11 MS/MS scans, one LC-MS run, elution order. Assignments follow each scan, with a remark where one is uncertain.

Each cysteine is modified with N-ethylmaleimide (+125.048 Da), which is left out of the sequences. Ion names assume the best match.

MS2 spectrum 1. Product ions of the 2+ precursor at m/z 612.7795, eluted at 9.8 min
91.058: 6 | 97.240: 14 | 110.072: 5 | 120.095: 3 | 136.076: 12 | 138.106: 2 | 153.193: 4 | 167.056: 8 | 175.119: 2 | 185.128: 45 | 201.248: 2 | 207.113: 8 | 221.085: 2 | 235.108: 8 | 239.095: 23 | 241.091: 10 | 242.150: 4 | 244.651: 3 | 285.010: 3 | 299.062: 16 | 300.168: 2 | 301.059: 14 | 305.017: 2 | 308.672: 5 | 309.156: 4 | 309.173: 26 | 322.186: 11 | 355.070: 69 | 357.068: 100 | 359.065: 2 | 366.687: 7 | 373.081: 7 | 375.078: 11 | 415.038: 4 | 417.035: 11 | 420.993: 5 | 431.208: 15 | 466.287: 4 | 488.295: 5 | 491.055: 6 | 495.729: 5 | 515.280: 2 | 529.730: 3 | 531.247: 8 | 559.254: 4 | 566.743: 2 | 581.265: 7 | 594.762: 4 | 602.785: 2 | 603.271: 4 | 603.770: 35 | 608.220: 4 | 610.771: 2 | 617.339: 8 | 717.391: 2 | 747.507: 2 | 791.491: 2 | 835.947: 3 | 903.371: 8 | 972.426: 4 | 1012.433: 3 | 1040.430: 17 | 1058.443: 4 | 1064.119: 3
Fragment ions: 185.128 y1, 322.186 y2, 488.295 y3, 617.339 y4, 309.173 y4++, 366.687 y5++, 431.208 y6++, 495.729 y7++, 531.247 y8++, 235.108 b2, 608.220 b5, 903.371 b7, 1040.430 b8, 300.168 y4-H2O++, 207.113 a2, 1012.433 a8, 603.770 parent-H2O++, 110.072 H immonium, 136.076 Y immonium
Suggested sequence: YAEEDER(+10.01)HR(+10.01) [0.99]
Modifications: a heavy SILAC label on R7 and a heavy SILAC label on R9
Chemical formula: C37[13C]12H73N9[15N]8O19
Intensity explained: 37%
Bond coverage: 8 of 8
Protein match: Heat shock protein 68 (Hsp68, O97125)
Stretches of unproven order: none

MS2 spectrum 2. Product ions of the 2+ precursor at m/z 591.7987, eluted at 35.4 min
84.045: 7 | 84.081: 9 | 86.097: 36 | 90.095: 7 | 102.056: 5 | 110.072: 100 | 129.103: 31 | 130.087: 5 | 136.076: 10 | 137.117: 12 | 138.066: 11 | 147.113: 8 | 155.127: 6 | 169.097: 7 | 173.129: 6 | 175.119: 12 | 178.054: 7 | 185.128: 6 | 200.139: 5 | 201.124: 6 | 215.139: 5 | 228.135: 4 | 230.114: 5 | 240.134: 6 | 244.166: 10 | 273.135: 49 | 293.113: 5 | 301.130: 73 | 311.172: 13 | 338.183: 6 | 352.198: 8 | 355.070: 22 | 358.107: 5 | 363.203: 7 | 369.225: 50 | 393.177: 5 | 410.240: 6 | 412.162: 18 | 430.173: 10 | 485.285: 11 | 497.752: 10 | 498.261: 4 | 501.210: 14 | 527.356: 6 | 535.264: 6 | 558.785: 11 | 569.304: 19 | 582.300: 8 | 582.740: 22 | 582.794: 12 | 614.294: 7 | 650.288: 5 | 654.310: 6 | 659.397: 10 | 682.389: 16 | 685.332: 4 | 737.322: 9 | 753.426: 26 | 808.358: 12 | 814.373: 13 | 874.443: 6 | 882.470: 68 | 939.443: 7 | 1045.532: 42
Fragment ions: 175.119 y1, 369.225 y3, 569.304 y5, 682.389 y6, 753.426 y7, 882.470 y8, 1045.532 y9, 301.130 b2, 430.173 b3, 501.210 b4, 614.294 b5, 685.332 b6, 814.373 b7, 352.198 y3-NH3, 412.162 b3-H2O, 273.135 a2, 582.794 parent-H2O++, 185.128 internal AI, 293.113 internal YQ(+0.98), 84.045 E-H2O immonium, 86.097 L/I immonium, 102.056 E immonium, 110.072 H immonium, 136.076 Y immonium
Suggested sequence: HYQ(+0.98)AIAEPPR [0.99]
Modifications: deamidation on Q3
Chemical formula: C53H79N15O16
Intensity explained: 64%
Bond coverage: 8 of 9
Protein match: GH11341p (Rpn5, Q9V3Z4)
Stretches of unproven order: none

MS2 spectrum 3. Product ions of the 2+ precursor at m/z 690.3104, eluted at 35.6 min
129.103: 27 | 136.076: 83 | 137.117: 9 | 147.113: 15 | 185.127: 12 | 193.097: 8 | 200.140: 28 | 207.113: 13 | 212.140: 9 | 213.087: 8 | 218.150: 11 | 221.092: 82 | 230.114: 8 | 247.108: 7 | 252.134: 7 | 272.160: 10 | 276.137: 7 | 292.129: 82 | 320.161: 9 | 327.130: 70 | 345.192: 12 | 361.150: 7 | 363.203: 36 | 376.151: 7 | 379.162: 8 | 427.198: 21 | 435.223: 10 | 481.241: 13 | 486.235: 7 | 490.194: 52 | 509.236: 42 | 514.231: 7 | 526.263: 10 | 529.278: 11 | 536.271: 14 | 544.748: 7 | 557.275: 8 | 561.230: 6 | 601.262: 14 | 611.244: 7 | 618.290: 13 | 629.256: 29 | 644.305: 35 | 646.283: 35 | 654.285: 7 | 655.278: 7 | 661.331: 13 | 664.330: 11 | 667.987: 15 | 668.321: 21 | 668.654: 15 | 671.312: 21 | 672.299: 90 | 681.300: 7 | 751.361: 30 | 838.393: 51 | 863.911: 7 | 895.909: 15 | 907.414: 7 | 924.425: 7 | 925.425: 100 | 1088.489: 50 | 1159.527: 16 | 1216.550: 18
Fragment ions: 185.127 y1, 272.160 y2, 435.223 y3, 536.271 y4, 664.330 y5, 751.361 y6, 838.393 y7, 925.425 y8, 1088.489 y9, 544.748 y9++, 1159.527 y10, 1216.550 y11, 221.092 b2, 292.129 b3, 629.256 b6, 907.414 y8-H2O, 611.244 b6-H2O, 193.097 a2, 601.262 a6, 681.300 parent-H2O++, 230.114 internal QT, 379.162 internal GAYS, 136.076 Y immonium
Suggested sequence: YGAYSSSQTYSR(+10.01) [0.99]
Modifications: a heavy SILAC label on R12
Chemical formula: C53[13C]6H84N12[15N]4O22
Intensity explained: 47%
Bond coverage: 11 of 11
Protein match: beta-N-acetylhexosaminidase (Hexo2, Q9W3C4)
Stretches of unproven order: none

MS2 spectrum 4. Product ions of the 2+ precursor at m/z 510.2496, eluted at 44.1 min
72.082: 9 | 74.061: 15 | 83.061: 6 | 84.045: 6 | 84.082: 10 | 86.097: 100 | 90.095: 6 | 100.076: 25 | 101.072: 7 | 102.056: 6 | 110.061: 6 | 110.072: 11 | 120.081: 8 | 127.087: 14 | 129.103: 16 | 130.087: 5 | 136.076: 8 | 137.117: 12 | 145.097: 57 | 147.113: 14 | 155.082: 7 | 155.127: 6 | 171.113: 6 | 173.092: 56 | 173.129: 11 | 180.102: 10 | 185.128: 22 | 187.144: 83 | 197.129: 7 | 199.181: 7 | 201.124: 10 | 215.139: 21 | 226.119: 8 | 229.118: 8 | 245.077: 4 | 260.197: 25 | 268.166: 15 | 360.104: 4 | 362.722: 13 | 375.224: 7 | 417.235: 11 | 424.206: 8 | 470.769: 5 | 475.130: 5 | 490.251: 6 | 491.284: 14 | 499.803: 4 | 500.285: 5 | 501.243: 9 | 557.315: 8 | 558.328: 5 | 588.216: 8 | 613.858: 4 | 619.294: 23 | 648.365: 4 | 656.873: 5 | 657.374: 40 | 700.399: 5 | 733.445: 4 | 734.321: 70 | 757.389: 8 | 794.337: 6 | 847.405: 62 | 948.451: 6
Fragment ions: 147.113 y1, 260.197 y2, 375.224 y3, 490.251 y4, 619.294 y5, 734.321 y6, 847.405 y7, 424.206 y7++, 948.451 y8, 173.092 b2, 129.103 y1-H2O, 130.087 y1-NH3, 155.082 b2-H2O, 268.166 b3-H2O, 145.097 a2, 501.243 parent-H2O++, 187.144 internal TL-CO, 197.129 internal TL-H2O, 201.124 internal LD-CO, 215.139 internal TL, 229.118 internal LD, 245.077 internal DE, 360.104 internal DED, 475.130 internal DEDN(+0.98), 74.061 T immonium, 84.045 E-H2O immonium, 84.082 K-NH3 immonium, 86.097 L/I immonium, 102.056 E immonium
Suggested sequence: ATLDEDN(+0.98)LK [0.99]
Modifications: deamidation on N7
Chemical formula: C42H70N10O19
Intensity explained: 67%
Bond coverage: 8 of 8
Protein match: Heat shock 70 kDa protein cognate 4 (Hsc70-4, P11147)
Stretches of unproven order: none

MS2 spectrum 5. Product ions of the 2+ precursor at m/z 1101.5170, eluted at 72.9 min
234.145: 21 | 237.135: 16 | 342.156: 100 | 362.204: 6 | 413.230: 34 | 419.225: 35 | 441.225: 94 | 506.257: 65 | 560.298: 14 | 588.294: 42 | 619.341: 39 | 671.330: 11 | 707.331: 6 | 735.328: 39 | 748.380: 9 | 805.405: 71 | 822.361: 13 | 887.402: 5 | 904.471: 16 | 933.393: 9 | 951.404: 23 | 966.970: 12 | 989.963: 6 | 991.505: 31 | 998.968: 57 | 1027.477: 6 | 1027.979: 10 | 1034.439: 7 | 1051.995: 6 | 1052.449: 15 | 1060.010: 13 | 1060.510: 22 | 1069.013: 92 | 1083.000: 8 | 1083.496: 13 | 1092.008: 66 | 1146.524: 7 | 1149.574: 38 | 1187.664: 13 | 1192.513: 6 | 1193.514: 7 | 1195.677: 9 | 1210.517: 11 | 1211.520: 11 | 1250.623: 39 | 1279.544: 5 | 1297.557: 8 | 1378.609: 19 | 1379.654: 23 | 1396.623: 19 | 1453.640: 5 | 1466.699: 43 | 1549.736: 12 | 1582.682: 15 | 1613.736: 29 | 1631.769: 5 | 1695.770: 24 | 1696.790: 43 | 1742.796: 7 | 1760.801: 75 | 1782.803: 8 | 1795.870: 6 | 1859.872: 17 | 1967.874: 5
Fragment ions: 234.145 y2, 362.204 y3, 419.225 y4, 506.257 y5, 619.341 y6, 748.380 y7, 805.405 y8, 904.471 y9, 991.505 y10, 1149.574 y12, 1250.623 y13, 1379.654 y14, 1466.699 y15, 1613.736 y16, 1760.801 y17, 1859.872 y18, 998.968 y19++, 1027.477 y20++, 342.156 b3, 441.225 b4, 588.294 b5, 735.328 b6, 822.361 b7, 951.404 b8, 1052.449 b9, 1210.517 b11, 1297.557 b12, 1396.623 b13, 1453.640 b14, 1582.682 b15, 1695.770 b16, 1782.803 b17, 1967.874 b19, 1549.736 y16-CH4SO, 1742.796 y17-H2O, 1795.870 y18-CH4SO, 966.970 y19-CH4SO++, 989.963 y19-H2O++, 671.330 b6-CH4SO, 887.402 b8-CH4SO, 933.393 b8-H2O, 1034.439 b9-H2O, 1146.524 b11-CH4SO, 1192.513 b11-H2O, 1279.544 b12-H2O, 1378.609 b13-H2O, 1631.769 b16-CH4SO, 413.230 a4, 560.298 a5, 707.331 a6, 1069.013 parent-CH4SO++, 1092.008 parent-H2O++, 237.135 internal HV, 1027.979 y20++ iso1, 1193.514 b11-H2O iso1, 1211.520 b11 iso1
Suggested sequence: FGHVFM(+15.99)SETGTSVGEISGQSK via the M+1 peak [0.99]
Modifications: oxidation on M6
Chemical formula: C94H145N25O34S
Intensity explained: 92%
Bond coverage: 18 of 20
Stretches of unproven order: G10-T11, S20-K21

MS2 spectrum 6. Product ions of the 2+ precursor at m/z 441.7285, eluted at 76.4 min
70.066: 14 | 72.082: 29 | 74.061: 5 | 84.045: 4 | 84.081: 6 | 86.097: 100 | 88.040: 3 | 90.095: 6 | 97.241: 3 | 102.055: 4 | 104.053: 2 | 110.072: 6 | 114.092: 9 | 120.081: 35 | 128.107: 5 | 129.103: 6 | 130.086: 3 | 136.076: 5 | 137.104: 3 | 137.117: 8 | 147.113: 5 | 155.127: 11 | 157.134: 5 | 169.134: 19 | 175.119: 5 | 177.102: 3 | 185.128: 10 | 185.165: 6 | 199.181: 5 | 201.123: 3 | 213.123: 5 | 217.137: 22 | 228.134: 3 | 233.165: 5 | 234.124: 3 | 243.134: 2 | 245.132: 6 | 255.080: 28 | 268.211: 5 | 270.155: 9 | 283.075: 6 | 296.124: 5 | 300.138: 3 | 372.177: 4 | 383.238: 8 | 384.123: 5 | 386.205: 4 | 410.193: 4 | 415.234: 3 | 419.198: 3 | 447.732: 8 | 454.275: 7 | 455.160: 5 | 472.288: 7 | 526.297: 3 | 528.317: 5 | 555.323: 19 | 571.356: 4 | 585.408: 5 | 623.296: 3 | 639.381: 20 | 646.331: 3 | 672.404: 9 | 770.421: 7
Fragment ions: 155.127 y1, 270.155 y2, 383.238 y3, 454.275 y4, 555.323 y5, 137.117 y1-H2O, 300.138 a2, 72.082 V immonium, 74.061 T immonium, 86.097 L/I immonium, 88.040 D immonium
Suggested sequence: CVTALDK(+8.01) [0.85]
Modifications: a heavy SILAC label on K7
Chemical formula: C31[13C]6H63N7[15N]2O13S
Intensity explained: 35%
Bond coverage: 5 of 6
Stretches of unproven order: C1-V2

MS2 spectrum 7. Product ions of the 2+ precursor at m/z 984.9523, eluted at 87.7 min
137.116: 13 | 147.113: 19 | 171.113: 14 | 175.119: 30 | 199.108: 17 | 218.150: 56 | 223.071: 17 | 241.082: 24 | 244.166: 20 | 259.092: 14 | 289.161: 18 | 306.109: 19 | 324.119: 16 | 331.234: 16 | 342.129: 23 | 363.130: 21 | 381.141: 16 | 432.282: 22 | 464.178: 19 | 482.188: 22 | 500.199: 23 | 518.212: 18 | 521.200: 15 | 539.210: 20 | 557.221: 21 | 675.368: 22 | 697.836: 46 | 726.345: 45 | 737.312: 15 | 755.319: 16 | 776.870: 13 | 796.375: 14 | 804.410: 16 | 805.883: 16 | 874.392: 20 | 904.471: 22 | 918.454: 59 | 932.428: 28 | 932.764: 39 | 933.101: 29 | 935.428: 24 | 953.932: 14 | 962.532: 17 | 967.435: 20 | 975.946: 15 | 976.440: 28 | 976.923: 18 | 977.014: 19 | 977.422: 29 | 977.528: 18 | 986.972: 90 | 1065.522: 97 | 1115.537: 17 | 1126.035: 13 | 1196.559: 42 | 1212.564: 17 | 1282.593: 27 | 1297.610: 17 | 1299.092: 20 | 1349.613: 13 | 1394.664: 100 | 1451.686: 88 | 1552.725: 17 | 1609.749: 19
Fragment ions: 147.113 y1, 218.150 y2, 331.234 y3, 432.282 y4, 675.368 y6, 804.410 y7, 918.454 y8, 1065.522 y9, 1196.559 y10, 1297.610 y11, 1394.664 y12, 697.836 y12++, 1451.686 y13, 726.345 y13++, 1552.725 y14, 776.870 y14++, 1609.749 y15, 259.092 b2, 518.212 b5, 796.375 y15-H2O++, 241.082 b2-H2O, 342.129 b3-H2O, 500.199 b5-H2O, 557.221 b6-H2O, 755.319 b8-H2O, 975.946 parent-H2O++, 976.440 parent-NH3++, 171.113 internal PT-CO, 199.108 internal PT
Suggested sequence: (+42.01)-ESTGTGPTMFNENETIAK [0.60]

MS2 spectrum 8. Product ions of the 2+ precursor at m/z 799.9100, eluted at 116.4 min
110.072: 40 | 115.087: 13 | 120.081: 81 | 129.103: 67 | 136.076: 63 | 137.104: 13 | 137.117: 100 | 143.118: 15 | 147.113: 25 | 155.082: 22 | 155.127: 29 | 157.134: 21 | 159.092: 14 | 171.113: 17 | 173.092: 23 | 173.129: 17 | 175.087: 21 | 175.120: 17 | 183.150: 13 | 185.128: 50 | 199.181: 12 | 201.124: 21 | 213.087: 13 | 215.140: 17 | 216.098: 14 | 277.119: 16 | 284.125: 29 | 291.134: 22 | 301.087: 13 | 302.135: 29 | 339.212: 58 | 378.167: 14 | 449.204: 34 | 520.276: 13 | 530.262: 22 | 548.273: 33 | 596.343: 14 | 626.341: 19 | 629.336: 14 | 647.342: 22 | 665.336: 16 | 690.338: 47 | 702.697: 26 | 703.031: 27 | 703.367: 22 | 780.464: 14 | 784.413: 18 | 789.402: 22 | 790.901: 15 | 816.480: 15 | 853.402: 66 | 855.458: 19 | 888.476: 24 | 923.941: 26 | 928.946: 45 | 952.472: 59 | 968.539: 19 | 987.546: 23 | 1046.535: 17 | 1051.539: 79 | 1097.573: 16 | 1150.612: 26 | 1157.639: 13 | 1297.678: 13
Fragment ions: 155.127 y1, 339.212 y3, 690.338 y6, 853.402 y7, 952.472 y8, 1051.539 y9, 1150.612 y10, 1297.678 y11, 173.092 b2, 302.135 b3, 449.204 b4, 548.273 b5, 647.342 b6, 137.117 y1-H2O, 626.341 y6-CH4SO, 789.402 y7-CH4SO, 888.476 y8-CH4SO, 987.546 y9-CH4SO, 155.082 b2-H2O, 284.125 b3-H2O, 530.262 b5-H2O, 629.336 b6-H2O, 520.276 a5, 790.901 parent-H2O++, 277.119 internal EF, 378.167 internal TEF, 120.081 F immonium, 136.076 Y immonium
Suggested sequence: ATEFVVVYGFM(+15.99)PSK(+8.01) [0.99]
Modifications: oxidation on M11 and a heavy SILAC label on K14
Chemical formula: C69[13C]6H111N13[15N]2O21S
Intensity explained: 57%
Bond coverage: 9 of 13
Protein match: Eukaryotic translation initiation factor 2A (eIF2A, Q9VNX8)
Stretches of unproven order: A1-T2, G9-M11, P12-S13

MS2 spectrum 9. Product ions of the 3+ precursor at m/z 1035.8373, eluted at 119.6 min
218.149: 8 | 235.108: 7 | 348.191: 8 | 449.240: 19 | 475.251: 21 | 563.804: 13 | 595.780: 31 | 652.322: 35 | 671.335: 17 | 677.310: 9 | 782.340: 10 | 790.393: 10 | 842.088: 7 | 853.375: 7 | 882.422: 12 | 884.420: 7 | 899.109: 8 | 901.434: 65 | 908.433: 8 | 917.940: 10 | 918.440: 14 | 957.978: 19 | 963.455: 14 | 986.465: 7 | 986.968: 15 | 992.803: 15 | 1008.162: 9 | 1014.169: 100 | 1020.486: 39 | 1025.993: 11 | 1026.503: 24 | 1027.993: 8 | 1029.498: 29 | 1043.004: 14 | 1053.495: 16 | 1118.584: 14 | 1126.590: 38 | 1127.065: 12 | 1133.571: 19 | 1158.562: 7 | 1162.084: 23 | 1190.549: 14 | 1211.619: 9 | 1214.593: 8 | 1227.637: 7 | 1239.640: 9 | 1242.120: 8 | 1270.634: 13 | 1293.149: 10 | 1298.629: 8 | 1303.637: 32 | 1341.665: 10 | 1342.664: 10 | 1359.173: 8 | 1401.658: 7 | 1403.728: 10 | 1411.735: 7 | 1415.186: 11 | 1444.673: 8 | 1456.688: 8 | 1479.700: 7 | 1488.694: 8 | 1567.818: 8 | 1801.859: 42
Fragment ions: 218.149 y2, 475.251 y4, 677.310 y6, 790.393 y7, 1020.486 y9, 1133.571 y10, 1270.634 y11, 1341.665 y12, 671.335 y12++, 1456.688 y13, 1801.859 y16, 901.434 y16++, 957.978 y17++, 1026.503 y18++, 1162.084 y21++, 1211.619 y22++, 1293.149 y23++, 1415.186 y25++, 1488.694 y26++, 992.803 y26+++, 782.340 b6, 853.375 b7, 1053.495 b9, 1190.549 b10, 595.780 b10++, 1303.637 b11, 652.322 b11++, 882.422 b15++, 917.940 b16++, 986.465 b17++, 1043.004 b18++, 1214.593 b21++, 1479.700 b26++, 1239.640 b11-CH4SO, 1014.169 parent-CH4SO+++, 1029.498 parent-H2O+++, 918.440 b16++ iso1, 986.968 b17++ iso1, 1342.664 y12 iso1
Suggested sequence: KM(+15.99)DEYVASLHLPTFDAHLTELSDEQAK via the M+1 peak [0.99]
Modifications: oxidation on M2
Chemical formula: C136H210N34O47S
Intensity explained: 75%
Bond coverage: 19 of 26
Protein match: Adenosylhomocysteinase-like 1 (AhcyL1, Q9VZX9)
Stretches of unproven order: D3-E4, S8-L9, P12-F14, T19-E20, S22-D23, E24-Q25

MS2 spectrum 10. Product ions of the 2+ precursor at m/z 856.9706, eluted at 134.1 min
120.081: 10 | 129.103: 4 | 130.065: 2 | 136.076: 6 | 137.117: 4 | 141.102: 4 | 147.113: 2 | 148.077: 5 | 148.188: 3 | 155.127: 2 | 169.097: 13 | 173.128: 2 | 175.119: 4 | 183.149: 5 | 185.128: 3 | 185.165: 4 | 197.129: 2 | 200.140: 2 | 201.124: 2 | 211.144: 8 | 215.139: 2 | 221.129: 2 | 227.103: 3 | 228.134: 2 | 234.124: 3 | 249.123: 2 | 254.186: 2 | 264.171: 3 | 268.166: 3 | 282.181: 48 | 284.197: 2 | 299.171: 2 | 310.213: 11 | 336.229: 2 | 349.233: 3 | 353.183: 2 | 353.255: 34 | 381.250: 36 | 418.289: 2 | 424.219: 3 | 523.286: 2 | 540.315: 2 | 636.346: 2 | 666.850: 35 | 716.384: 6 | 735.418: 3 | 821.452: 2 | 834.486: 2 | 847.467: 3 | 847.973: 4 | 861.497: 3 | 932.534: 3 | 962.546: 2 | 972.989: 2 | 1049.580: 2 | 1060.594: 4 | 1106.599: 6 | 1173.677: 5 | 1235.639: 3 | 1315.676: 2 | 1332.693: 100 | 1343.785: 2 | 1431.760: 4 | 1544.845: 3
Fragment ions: 175.119 y1, 636.346 y5, 735.418 y6, 834.486 y7, 962.546 y8, 1049.580 y9, 1106.599 y10, 1235.639 y11, 1332.693 y12, 666.850 y12++, 1431.760 y13, 716.384 y13++, 1544.845 y14, 821.452 y15++, 169.097 b2, 282.181 b3, 381.250 b4, 1315.676 y12-NH3, 264.171 b3-H2O, 141.102 a2, 254.186 a3, 353.255 a4, 847.973 parent-H2O++, 173.128 internal SL-CO, 183.149 internal PL-CO, 197.129 internal VP, 200.140 internal QV-CO, 201.124 internal SL, 211.144 internal PL, 227.103 internal PQ(+0.98), 228.134 internal QV, 310.213 internal PLV, 120.081 F immonium
Suggested sequence: APLVPQ(+0.98)GSQVVNSLFR [0.99]
Modifications: deamidation on Q6
Chemical formula: C77H125N21O23
Intensity explained: 81%
Bond coverage: 12 of 15
Protein match: Inositol-3-phosphate synthase (Inos, O97477)
Stretches of unproven order: N12-F15

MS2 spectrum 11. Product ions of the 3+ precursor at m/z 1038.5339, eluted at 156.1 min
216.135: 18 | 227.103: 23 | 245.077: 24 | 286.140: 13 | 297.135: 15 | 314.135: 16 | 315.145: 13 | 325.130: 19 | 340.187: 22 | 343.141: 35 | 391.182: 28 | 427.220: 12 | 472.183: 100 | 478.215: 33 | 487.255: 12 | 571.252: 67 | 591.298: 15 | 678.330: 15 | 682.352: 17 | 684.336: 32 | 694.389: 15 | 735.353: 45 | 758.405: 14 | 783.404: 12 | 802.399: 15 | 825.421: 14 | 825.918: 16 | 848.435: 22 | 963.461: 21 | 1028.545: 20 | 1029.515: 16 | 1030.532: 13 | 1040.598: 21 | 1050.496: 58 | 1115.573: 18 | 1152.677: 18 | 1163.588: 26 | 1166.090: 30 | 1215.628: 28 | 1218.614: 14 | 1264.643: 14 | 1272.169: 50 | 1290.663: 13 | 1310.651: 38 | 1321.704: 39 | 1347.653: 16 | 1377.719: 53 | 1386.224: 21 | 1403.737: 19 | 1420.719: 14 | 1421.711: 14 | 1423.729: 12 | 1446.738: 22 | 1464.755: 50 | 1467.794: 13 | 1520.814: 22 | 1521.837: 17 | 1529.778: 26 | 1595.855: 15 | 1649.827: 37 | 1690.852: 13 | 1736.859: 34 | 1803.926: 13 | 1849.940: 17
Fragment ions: 391.182 y3, 478.215 y4, 591.298 y5, 678.330 y6, 735.353 y7, 848.435 y8, 963.461 y9, 1050.496 y10, 1163.588 y11, 1310.651 y12, 1423.729 y13, 1649.827 y15, 825.421 y15++, 1736.859 y16, 1849.940 y17, 1166.090 y22++, 1215.628 y23++, 1272.169 y24++, 1321.704 y25++, 1386.224 y26++, 343.141 b2, 472.183 b3, 571.252 b4, 684.336 b5, 783.404 b6, 1264.643 b11, 1377.719 b12, 1464.755 b13, 1690.852 b15, 1803.926 b16, 1218.614 b22++, 245.077 y2-H2O, 325.130 b2-H2O, 1446.738 b13-H2O, 315.145 a2, 216.135 internal SK, 227.103 internal PE, 286.140 internal DLG, 314.135 internal SPE, 340.187 internal PEI, 427.220 internal LSPE, 487.255 internal PEIF, 825.918 y15++ iso1
Suggested sequence: (+42.01)-NWEVLVGSSHILSPEIFLSDLGSLSKED [0.50]

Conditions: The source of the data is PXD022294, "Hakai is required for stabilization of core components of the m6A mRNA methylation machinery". Sample organism: Drosophila melanogaster. Recorded for this sample: strain: S2R+; material: cells; silac mix: Hakai knockdown (heavy) vs lacZ control knockdown (light), forward. The digest was prepared with trypsin. Mass spectrometer: Q Exactive Plus. Fragmentation method: HCD.